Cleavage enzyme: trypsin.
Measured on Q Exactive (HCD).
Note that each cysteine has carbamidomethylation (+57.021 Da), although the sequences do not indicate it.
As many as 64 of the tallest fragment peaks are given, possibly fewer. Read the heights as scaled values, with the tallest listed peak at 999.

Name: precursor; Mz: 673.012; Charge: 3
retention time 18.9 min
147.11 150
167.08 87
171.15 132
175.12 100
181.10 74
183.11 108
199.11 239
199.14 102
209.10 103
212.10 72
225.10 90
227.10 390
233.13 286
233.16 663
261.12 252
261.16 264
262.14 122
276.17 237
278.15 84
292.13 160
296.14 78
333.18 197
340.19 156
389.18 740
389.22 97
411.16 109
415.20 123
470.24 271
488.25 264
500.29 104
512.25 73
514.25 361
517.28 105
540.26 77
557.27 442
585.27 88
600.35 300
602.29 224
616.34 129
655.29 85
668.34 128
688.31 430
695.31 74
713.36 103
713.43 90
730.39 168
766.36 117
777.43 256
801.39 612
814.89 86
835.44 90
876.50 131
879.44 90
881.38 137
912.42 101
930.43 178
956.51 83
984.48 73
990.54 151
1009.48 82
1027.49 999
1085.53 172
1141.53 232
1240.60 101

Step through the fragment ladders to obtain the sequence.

A precursor at m/z 673.012 with charge 3+ means a neutral mass of 2016.014 Da.

The y series is read from the C-terminus and starts from water plus a proton (19.018):
y1 147.11: +128.09 = K
y2 262.14: +115.03 = D
y3 333.18: +71.04 = A
y4 470.24: +137.06 = H
y5 557.27: +87.03 = S
y6 688.31: +131.04 = M
y7 801.39: +113.08 = L/I
y8 930.43: +129.04 = E
y9 1027.49: +97.06 = P
y10 1141.53: +114.04 = N
y11 1240.60: +99.07 = V
MH+ - last y ion: 776.42 = an open gap

For the b series, read from the N-terminus and start from a proton (1.007):
b2 261.16: +260.15 = a gap consistent with F + L/I
b 777.43: +516.27 = an open gap
b 876.50: +99.07 = V
b 990.54: +114.04 = N

The steps fix [gap 260.15][gap 516.27]VNPELMSHADK, where a mass stands for residues that they leave open. Any L could be I.

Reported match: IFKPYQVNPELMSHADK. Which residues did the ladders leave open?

The gap of 260.15 is IF, calculated 260.152.
The gap of 516.27 is KPYQ, calculated 516.270.
Total: 2016.014 Da calculated, 2016.014 Da from the precursor.

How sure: 0.99
Peak assignments: y(1) 147.11, PE-CO internal 199.11, HA internal 209.10, NP internal 212.10, SH internal 225.10, PE internal 227.10, PY-CO internal 233.13, a(2) 233.16, PY internal 261.12, b(2) 261.16, y(2) 262.14, FK internal 276.17, YQ internal 292.13, SHA internal 296.14, y(3) 333.18, PEL internal 340.19, PYQ internal 389.18, b(6)++ 389.22, SHAD internal 411.16, y(4) 470.24, PYQV internal 488.25, y(9)++ 514.25, KPYQ internal 517.28, y(5) 557.27, PYQVN internal 602.29, y(6) 688.31, PELMSH internal 695.31, y(13)++ 766.36, b(6) 777.43, y(7) 801.39, y(14)++ 814.89, b(7) 876.50, y(8)-H2O 912.42, y(8) 930.43, b(8) 990.54, y(9)-H2O 1009.48, y(9) 1027.49, y(10) 1141.53, y(11) 1240.60